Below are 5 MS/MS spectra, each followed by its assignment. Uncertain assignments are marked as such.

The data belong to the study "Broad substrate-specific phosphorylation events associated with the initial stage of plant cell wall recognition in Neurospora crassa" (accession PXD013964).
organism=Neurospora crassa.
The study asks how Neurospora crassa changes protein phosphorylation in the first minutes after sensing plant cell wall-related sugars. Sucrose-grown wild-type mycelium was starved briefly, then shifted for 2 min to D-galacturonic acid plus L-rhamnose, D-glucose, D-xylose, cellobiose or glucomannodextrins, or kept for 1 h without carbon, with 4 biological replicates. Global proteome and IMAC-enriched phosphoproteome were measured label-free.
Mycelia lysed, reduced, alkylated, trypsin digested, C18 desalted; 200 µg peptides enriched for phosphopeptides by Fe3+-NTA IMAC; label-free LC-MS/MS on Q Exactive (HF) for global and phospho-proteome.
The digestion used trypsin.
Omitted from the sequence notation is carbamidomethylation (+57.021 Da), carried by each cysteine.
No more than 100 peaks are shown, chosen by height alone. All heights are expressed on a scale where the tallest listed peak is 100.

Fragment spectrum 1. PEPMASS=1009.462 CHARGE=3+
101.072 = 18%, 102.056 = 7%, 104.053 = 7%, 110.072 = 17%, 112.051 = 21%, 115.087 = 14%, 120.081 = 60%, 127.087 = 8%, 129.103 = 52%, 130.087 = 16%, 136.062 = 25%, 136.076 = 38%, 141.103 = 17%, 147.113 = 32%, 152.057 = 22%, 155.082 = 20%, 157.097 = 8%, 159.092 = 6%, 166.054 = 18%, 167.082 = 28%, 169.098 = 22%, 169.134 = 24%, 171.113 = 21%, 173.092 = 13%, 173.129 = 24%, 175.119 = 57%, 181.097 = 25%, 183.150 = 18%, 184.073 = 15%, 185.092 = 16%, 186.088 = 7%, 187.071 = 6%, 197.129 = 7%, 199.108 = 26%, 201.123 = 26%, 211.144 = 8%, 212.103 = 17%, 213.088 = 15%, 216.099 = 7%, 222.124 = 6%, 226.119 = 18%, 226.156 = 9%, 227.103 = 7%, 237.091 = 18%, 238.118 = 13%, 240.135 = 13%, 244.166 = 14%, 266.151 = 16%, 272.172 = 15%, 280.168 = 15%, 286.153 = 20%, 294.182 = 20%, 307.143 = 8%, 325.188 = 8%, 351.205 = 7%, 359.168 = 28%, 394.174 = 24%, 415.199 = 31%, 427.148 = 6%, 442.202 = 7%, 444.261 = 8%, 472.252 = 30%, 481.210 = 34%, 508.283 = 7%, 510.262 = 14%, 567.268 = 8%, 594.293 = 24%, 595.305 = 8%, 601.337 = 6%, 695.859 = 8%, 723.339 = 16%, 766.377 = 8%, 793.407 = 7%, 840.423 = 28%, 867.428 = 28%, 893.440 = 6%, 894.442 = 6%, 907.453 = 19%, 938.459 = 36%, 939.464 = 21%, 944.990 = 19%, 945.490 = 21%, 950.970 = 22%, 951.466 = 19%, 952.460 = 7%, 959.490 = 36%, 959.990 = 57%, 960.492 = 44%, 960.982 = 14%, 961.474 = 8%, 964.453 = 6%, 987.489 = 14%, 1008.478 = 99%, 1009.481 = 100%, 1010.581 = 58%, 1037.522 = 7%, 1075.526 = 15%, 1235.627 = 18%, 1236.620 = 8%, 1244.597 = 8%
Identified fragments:
y1 +K 147.113
y2 +F 294.182
y4 +TD 510.262
y7 +GAQ 766.377
y8 +T 867.428
y9 +A 938.459
y10 +V 1037.522
y12 +PT 1235.627
b3 +SDR 359.168
b4 +I 472.252
b8 840.423
b9 +F 987.489
y1-H2O 129.103
y1-NH3 130.087
b12-H3PO4 1244.597
a9 959.490
imm(Q) 101.072
imm(F) 120.081
y9 isotope 939.464
a9 isotope 960.492
y12 isotope 1236.620
Call: SDRIPGVDFSTS[Phospho]PVAT[Phospho]PTVATGAQTDFK via the M+1 peak
Assignment confidence: 0.45
Could also be: SDRIPGVDFS[Phospho]TSPVAT[Phospho]PTVATGAQTDFK via the M+1 peak (confidence 0.30); SDRIPGVDFST[Phospho]SPVAT[Phospho]PTVATGAQTDFK via the M+1 peak (confidence 0.15)
Source protein: AMP-activated protein kinase glycogen-binding domain-containing protein (NCU03870, V5IM39)
Position in protein: 213-240
Observed mass: 3025.364 Da (M+1 peak)

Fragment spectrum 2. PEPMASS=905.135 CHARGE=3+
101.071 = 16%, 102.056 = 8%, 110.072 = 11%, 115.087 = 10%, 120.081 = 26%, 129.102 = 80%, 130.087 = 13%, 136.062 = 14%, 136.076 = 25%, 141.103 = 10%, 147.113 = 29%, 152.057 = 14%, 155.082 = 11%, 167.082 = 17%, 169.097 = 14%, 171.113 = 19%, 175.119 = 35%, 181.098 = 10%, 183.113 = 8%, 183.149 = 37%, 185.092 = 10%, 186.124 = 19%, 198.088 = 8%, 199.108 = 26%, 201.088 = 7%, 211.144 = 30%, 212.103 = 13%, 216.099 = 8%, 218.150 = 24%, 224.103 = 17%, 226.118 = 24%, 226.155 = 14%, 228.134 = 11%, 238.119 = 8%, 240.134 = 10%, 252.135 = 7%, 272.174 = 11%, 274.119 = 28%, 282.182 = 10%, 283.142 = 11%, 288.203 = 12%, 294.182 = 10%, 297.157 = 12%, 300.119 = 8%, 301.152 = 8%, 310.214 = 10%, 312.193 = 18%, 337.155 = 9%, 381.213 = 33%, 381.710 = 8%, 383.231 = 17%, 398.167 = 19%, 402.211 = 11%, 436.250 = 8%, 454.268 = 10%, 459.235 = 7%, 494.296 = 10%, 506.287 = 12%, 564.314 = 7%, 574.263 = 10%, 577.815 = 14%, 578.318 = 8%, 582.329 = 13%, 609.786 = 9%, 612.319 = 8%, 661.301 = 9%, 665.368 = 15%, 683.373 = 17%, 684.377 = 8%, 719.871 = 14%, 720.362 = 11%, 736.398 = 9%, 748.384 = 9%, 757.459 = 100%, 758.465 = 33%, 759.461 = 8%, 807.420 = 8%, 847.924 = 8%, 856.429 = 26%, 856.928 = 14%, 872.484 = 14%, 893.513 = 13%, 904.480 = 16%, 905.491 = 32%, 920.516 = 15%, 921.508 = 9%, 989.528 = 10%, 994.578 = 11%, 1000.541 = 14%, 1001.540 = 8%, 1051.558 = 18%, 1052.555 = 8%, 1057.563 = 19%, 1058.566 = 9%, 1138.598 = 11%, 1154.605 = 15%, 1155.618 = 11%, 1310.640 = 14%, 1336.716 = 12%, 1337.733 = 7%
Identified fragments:
y1 +R 175.119
y2 +L 288.203
y7 757.459
y8 +D 872.484
y10 +GA 1000.541
y11 +G 1057.563
y12 +P 1154.605
y12++ 577.815
y13++ +S[Phospho] 661.301
b2 +TP 199.108
b3 +I 312.193
b4 +A 383.231
b5 +A 454.268
b7 +GA 582.329
b8 +T 683.373
b10 +PI 893.513
y13-H3PO4++ 612.319
y14-H3PO4 1336.716
b2-H2O 181.098
b3-H2O 294.182
b5-H2O 436.250
b7-H2O 564.314
b8-H2O 665.368
a2 171.113
internal PGG 212.103
internal PIA 282.182
internal PGGA 283.142
internal AGAT 301.152
internal PIV 310.214
internal PGGAD 398.167
imm(Q) 101.071
y12++ isotope 578.318
b8 isotope 684.377
y7 isotope 758.465
y10 isotope 1001.540
y11 isotope 1058.566
y12 isotope 1155.618
Call: TPIAAGATPIVQSALS[Phospho]PGGADPTTAVLR via the M+1 peak
Assignment confidence: 0.85
Could also be: TPIAAGATPIVQ[Deamidated]SALS[Phospho]PGGADPTTAVLR (confidence 0.10)
Bond coverage: 15 of 27
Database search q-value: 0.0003
Source protein: IDC1 protein (ham-5, V5IN79)
Position in protein: 780-807
Observed mass: 2712.383 Da (M+1 peak)

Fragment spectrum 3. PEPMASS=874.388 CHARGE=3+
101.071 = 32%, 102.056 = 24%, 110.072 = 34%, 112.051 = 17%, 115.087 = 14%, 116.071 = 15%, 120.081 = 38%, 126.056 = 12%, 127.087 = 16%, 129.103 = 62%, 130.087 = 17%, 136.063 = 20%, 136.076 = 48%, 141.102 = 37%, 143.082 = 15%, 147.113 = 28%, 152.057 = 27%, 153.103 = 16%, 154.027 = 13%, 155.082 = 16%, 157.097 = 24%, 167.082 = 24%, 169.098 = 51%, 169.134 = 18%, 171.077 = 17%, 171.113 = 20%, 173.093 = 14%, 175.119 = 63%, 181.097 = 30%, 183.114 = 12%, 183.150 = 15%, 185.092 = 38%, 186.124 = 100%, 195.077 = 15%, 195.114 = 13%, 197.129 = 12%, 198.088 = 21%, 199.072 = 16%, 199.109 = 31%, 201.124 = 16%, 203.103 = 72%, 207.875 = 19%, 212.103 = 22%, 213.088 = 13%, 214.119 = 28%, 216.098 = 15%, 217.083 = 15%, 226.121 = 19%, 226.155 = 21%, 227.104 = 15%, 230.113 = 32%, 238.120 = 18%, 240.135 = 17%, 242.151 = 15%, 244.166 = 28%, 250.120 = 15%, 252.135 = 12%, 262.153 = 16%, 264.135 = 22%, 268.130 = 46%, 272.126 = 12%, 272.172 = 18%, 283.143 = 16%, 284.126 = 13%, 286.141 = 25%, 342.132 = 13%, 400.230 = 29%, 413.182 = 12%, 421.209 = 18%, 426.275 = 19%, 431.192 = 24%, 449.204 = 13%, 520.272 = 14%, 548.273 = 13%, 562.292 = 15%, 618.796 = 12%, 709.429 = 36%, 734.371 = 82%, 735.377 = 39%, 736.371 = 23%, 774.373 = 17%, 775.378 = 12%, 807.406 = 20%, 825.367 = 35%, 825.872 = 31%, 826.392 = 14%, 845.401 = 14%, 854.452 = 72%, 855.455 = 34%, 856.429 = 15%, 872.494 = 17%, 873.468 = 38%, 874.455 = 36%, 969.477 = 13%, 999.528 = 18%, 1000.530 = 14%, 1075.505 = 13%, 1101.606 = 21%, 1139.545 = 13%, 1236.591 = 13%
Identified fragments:
y1 +R 175.119
y3 +PQ 400.230
y7 854.452
y8 +D 969.477
b3 +GGT 216.098
b3-H2O 198.088
imm(Q) 101.071
imm(E) 102.056
imm(H) 110.072
imm(F) 120.081
y7 isotope 855.455
Call: GGTPTDISFDHNS[Phospho]ELDPTQQPQR via the M+1 peak
Assignment confidence: 0.25
Could also be: GGTPTDIS[Phospho]FDHNSELDPTQQPQR via the M+1 peak (confidence 0.10)
Observed mass: 2620.142 Da (M+1 peak)

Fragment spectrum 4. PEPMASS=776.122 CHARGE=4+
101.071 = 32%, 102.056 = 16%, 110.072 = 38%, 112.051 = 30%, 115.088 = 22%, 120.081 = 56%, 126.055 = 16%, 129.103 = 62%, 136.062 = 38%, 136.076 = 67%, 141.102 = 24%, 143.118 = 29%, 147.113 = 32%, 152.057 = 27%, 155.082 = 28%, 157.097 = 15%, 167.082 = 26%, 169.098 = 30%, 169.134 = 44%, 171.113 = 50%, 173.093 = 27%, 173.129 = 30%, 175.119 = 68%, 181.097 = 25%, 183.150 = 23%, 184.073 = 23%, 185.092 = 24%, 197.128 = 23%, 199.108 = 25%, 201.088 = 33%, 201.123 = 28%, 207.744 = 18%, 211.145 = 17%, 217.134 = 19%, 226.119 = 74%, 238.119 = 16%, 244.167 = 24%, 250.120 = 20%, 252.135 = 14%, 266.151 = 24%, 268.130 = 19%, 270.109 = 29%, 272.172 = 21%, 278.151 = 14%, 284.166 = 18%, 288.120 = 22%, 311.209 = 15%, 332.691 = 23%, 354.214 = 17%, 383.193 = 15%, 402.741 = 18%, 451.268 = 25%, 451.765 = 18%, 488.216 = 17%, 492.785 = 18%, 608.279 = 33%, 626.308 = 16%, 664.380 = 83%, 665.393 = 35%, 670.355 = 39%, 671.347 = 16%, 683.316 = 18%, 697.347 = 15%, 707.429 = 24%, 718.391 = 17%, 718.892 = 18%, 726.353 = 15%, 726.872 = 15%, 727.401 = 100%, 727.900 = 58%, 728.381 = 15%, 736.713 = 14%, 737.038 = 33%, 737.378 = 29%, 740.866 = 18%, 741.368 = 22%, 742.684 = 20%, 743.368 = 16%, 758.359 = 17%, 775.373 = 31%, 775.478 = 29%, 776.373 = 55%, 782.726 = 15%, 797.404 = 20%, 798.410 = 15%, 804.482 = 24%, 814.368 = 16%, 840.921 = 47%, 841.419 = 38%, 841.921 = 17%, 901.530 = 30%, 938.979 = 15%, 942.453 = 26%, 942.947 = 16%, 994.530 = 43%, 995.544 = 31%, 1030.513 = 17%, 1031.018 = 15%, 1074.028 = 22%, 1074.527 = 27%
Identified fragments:
y1 +R 175.119
y7 683.316
y14++ 697.347
y15++ +S 740.866
y16++ +L 797.404
y17++ +S 840.921
y19++ +PV 938.979
b2 +AE 201.088
b3 +S 288.120
y22-H3PO4++ 1030.513
y23-H3PO4++ 1074.028
b3-H2O 270.109
b4-H2O 383.193
a2 173.093
imm(E) 102.056
imm(Y) 136.076
y15++ isotope 741.368
y17++ isotope 841.419
y17++ 2nd isotope 841.921
y22-H3PO4++ isotope 1031.018
y23-H3PO4++ isotope 1074.527
Call: AESLLGSPTSGGS[Phospho]PVSLSPRPSSSVSGSYGGR via the M+1 peak
Assignment confidence: 0.80
Could also be: nothing close
Observed mass: 3100.459 Da (M+1 peak)

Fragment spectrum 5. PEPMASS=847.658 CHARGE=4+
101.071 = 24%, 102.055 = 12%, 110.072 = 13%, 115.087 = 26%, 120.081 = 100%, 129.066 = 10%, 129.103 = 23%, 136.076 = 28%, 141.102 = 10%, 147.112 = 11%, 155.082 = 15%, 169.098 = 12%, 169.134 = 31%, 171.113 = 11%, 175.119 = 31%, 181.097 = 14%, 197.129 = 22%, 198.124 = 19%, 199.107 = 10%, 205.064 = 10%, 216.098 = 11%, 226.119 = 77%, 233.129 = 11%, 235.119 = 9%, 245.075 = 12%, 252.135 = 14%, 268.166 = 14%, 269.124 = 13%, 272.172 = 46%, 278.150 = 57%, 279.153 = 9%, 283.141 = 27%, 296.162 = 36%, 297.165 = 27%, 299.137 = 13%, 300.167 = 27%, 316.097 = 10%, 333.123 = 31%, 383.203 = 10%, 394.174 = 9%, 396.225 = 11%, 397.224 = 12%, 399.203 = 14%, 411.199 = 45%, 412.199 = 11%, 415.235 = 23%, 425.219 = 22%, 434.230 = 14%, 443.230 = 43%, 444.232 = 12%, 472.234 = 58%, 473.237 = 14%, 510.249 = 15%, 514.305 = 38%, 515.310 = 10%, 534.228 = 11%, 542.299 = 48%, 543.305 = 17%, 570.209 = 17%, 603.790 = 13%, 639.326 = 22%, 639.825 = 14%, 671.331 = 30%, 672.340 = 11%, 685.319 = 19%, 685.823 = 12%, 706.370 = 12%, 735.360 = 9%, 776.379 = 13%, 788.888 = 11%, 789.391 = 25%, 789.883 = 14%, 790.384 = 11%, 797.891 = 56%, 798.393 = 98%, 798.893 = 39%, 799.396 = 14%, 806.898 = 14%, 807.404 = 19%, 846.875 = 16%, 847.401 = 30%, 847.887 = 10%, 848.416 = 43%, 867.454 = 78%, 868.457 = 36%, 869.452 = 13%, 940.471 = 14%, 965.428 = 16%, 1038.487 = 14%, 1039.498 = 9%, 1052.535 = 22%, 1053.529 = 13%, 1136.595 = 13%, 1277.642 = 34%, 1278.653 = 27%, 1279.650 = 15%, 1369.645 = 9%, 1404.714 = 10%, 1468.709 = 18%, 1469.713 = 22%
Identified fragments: no ion series assigned
Call: no confident match
Observed mass: 3386.603 Da